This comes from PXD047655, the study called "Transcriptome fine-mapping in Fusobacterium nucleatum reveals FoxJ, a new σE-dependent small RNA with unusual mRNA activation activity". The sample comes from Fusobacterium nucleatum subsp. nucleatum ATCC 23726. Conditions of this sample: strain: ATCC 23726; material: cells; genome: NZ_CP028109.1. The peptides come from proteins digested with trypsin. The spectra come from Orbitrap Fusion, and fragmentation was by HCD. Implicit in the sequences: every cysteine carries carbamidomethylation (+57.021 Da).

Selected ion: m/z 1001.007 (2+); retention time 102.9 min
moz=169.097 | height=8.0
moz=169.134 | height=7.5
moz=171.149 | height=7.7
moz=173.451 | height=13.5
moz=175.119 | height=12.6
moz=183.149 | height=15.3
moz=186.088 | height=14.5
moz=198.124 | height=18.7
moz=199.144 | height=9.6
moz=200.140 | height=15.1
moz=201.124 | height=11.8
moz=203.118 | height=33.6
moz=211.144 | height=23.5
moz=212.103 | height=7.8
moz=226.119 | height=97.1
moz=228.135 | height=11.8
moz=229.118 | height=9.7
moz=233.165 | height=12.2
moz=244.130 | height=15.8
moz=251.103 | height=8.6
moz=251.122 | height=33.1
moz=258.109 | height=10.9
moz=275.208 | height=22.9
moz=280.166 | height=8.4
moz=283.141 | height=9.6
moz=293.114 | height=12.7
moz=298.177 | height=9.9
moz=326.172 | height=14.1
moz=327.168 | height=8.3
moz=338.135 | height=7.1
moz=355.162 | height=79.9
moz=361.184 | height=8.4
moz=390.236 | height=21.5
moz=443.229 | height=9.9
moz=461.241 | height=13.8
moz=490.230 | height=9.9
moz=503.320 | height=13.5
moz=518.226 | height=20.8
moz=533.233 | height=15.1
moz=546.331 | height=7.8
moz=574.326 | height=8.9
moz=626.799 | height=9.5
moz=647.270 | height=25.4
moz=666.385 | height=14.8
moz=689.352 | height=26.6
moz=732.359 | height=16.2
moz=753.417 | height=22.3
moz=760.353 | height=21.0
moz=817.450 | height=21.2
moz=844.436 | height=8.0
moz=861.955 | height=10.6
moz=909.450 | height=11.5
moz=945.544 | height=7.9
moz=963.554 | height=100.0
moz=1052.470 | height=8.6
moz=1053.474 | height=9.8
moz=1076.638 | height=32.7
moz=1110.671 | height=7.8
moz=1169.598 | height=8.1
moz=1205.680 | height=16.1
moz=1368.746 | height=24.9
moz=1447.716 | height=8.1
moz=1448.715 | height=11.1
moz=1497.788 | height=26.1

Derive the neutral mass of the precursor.
1999.999 Da = 2 × (m/z − 1.00728).

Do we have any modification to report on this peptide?
The answer is no.

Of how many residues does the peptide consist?
Residues: 16.

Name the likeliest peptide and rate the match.
FMPQEYELPLSYIDKK (confidence 99%)

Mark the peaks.
a2 (251.122), y2 (275.208), internal-PLS-H2O (280.166), internal-PLS (298.177), internal-PQE (355.162), y3 (390.236), internal-PLSY (461.241), y4 (503.320), internal-PQEY (518.226), internal-PLSYI (574.326), internal-PQEYE (647.270), y5 (666.385), internal-PLSYID (689.352), y6 (753.417), internal-PQEYEL (760.353), y14++ (861.955), y8-H2O (945.544), y8 (963.554), y9 (1076.638), y10 (1205.680), y11 (1368.746), y12 (1497.788)

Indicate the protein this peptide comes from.
Nickel ABC transporter, periplasmic nickel-binding protein (nikA, D5RAX1), residues 519 to 534.

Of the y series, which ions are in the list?
y2, y3, y4, y5, y6, y8, y9, y10, y11, y12 and y14.

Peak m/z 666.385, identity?
The identity of the m/z 666.385 peak is y5: the last 5 residues (YIDKK), charge 1+.

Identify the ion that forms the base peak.
What appears at m/z 963.554 is y8, namely the last 8 residues (PLSYIDKK), charge 1+.